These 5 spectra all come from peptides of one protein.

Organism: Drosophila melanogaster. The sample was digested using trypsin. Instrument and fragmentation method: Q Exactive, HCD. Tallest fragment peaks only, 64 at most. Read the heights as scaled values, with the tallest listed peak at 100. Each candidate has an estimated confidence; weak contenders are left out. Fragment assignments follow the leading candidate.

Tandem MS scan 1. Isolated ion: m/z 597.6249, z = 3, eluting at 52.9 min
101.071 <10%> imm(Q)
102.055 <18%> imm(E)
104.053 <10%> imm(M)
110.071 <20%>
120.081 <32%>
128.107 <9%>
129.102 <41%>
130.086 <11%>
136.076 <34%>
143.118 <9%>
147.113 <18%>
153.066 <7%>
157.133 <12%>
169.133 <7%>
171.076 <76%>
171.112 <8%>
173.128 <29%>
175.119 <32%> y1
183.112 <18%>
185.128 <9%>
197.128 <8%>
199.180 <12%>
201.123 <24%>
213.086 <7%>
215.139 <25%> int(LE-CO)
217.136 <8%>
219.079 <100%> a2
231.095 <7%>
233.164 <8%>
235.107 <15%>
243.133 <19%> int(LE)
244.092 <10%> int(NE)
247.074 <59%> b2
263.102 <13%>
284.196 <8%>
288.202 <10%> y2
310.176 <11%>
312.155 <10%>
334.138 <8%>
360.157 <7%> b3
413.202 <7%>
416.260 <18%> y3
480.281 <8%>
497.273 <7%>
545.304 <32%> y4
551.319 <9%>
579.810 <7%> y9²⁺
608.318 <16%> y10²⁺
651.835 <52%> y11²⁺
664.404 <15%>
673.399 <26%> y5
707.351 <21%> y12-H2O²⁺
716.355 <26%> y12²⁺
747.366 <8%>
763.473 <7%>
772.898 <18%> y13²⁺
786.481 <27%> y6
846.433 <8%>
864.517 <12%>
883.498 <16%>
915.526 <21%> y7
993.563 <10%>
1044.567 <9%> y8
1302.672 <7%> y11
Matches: {"DMLESGNEELKEQLR": "secure, 99%"}

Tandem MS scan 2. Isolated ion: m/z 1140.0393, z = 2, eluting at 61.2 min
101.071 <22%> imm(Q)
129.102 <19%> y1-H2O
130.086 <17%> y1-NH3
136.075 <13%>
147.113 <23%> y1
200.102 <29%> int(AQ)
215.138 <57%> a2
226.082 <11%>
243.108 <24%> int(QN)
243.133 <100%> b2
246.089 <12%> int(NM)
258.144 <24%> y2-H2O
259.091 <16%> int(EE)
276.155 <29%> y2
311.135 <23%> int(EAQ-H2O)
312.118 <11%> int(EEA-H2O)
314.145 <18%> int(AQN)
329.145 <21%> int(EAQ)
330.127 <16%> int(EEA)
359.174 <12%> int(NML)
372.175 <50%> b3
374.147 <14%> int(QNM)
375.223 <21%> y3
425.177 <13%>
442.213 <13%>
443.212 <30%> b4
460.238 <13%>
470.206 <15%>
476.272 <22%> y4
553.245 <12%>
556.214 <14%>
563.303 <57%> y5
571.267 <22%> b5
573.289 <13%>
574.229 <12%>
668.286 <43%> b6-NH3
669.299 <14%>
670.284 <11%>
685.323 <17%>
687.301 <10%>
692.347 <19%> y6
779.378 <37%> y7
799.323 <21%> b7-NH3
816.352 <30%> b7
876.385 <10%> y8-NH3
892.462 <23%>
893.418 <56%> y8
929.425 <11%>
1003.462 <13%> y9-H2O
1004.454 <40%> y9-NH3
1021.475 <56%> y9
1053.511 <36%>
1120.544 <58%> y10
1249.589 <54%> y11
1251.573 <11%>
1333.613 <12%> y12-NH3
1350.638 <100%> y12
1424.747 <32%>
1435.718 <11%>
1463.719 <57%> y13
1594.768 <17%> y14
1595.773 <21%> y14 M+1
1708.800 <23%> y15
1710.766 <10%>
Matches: {"LEEAQNMLTEVQNSESTVEK": "secure, 99%"}

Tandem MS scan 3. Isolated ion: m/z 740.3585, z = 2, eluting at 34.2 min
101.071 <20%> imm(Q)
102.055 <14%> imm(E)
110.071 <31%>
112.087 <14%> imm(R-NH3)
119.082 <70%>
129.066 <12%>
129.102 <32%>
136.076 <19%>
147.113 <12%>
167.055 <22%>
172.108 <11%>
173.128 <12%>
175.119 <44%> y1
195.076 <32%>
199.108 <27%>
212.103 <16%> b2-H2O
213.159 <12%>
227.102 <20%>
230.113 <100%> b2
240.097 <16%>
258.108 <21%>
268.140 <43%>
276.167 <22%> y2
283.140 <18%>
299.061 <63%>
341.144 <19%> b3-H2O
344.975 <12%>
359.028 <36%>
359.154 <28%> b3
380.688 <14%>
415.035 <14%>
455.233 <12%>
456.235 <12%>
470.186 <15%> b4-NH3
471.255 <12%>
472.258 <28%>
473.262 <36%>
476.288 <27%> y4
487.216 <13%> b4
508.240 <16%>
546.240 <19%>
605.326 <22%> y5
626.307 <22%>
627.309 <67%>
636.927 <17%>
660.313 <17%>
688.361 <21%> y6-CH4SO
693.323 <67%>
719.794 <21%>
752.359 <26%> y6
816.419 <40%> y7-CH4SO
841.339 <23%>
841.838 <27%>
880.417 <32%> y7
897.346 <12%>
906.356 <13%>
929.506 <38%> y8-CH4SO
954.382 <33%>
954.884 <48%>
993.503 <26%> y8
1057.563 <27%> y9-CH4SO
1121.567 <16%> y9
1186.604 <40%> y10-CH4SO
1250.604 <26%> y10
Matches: {"TQEQLQM[+15.9949]ESLTR": "secure, 99%"}

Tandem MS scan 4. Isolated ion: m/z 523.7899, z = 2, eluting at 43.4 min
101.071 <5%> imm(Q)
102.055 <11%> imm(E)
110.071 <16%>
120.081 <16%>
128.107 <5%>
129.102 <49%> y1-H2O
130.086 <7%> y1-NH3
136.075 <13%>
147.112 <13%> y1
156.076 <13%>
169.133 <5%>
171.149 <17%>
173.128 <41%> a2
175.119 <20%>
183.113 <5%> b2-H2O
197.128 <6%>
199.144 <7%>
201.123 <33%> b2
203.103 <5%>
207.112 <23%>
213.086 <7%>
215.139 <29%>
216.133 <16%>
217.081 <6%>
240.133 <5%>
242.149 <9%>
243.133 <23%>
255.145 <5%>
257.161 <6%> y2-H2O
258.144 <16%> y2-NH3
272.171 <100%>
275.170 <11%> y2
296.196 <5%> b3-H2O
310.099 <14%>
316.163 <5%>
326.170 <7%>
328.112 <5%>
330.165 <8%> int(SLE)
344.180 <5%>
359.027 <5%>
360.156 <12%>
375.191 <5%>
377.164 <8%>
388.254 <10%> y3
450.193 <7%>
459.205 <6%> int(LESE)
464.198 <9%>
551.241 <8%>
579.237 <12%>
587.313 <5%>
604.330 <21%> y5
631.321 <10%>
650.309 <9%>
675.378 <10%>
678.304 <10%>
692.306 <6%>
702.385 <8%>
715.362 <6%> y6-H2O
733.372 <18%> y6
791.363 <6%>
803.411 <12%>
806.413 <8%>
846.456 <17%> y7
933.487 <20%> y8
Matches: {"LSLESEIQK": "secure, 99%"}

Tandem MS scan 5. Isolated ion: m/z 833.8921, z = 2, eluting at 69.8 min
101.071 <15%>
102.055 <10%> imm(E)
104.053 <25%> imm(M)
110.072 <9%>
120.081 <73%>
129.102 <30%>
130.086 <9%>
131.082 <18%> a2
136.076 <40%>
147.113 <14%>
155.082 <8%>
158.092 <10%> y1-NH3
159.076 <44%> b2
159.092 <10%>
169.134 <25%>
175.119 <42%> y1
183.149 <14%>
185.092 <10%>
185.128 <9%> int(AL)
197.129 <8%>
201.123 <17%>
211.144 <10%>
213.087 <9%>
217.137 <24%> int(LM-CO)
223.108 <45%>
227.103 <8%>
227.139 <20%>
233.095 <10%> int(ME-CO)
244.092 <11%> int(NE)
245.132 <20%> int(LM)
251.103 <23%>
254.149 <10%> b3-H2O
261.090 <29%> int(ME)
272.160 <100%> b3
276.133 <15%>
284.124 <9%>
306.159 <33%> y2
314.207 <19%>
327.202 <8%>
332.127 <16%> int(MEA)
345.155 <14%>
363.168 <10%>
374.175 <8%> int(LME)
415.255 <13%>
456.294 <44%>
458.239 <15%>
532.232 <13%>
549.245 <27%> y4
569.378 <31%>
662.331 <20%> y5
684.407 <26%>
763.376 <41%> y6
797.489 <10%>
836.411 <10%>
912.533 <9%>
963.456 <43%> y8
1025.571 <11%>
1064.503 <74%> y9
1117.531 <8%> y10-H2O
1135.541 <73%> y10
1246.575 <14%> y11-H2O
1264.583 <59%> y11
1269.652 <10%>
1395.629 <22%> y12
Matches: {"SALMEATEATINEMR": "secure, 99%"}

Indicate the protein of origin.
Kinesin-like kinetochore motor protein CENP-meta (cmet, Q9NCG0).